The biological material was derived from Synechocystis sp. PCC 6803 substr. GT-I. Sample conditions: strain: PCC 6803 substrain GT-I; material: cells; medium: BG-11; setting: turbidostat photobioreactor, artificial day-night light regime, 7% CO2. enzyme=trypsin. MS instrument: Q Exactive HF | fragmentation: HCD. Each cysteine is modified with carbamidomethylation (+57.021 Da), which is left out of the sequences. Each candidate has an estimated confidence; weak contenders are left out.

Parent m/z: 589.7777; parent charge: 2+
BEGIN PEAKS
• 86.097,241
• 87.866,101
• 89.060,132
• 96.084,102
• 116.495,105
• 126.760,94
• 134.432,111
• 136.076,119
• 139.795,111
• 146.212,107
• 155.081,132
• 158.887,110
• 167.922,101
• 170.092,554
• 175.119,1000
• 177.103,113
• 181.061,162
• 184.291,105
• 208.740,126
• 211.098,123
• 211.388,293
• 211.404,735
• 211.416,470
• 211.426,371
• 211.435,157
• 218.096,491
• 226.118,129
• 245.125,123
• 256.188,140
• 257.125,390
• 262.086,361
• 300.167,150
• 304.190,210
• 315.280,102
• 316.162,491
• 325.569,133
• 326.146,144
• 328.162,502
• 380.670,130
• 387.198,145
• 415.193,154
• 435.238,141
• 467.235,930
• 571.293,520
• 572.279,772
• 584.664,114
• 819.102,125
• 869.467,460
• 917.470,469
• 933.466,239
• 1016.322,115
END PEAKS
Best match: NMPGAM[+15.9949]IAMAR
Conf.: about even, 45%
Not ruled out: NMPGAMIAM[+15.9949]AR - less likely, 10%; NM[+15.9949]PGAMIAMAR - less likely, 5%
Measured neutral mass: 1177.541 Da
Fragment matches (first sequence): 175.119 [y1], 933.466 [y9], 467.235 [y9++], 869.467 [y9-CH4SO], 435.238 [y9-CH4SO++], 218.096 [a2], 226.118 [internal-PGA], 86.097 [imm(L/I)]